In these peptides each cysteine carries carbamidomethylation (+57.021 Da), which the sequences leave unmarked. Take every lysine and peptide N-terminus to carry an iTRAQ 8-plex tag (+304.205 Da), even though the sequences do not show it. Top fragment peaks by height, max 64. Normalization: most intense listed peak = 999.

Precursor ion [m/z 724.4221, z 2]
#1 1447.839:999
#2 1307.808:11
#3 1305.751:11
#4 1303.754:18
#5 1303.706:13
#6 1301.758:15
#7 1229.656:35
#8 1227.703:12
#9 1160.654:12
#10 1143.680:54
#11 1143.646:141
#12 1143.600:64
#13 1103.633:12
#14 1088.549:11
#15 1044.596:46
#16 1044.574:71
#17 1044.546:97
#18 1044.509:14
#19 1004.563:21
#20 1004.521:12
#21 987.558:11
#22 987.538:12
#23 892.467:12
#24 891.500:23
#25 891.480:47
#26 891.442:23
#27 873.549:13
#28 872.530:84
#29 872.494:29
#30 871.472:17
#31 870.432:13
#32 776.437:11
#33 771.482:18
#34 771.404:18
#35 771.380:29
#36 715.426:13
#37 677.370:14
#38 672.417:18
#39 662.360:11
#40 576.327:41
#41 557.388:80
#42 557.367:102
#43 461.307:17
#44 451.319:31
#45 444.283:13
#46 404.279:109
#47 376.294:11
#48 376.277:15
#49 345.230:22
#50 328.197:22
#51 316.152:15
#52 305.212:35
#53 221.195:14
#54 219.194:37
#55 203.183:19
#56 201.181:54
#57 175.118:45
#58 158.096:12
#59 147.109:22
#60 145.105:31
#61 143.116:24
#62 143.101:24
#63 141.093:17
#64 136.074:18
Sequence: VGDTVDLVGIR
Estimated confidence: confident
Formula: C56[13C]7H110N17[15N]O20; Precursor mass error: -3.6 ppm; Explained intensity: 26%; Bonds covered: 10 of 10; Source protein: Elongation factor Tu (Ahy_B03g068713, A0A445AB33); Protein's organism: Arachis hypogaea; Neutral mass: 1446.830 Da; Order not fixed by the main ion series: none
Fragment annotation: 158.096 [y(1)-17], 175.118 [y(1)], 305.212 [tag ion], 316.152 [internal DTV], 328.197 [y(3)-17], 345.230 [y(3)], 376.294 [a(1)], 404.279 [b(1)], 461.307 [b(2)], 557.367 [y(5)], 576.327 [b(3)], 672.417 [y(6)], 677.370 [b(4)], 715.426 [prec-18^2+], 771.482 [y(7)], 776.437 [b(5)], 872.530 [y(8)], 891.480 [b(6)], 987.538 [y(9)], 1004.563 [b(7)], 1044.574 [y(10)], 1103.633 [b(8)], 1160.654 [b(9)]

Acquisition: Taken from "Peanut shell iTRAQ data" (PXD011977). Material from Arachis hypogaea was analysed. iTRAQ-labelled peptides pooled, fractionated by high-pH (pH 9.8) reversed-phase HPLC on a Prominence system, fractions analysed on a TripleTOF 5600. Recorded for this sample: run type: fraction series; material: shell; extract: high-pH reversed-phase peptide fraction; itraq channels: mixed treatment conditions. Proteolysis: trypsin. These spectra were measured on TripleTOF 5600.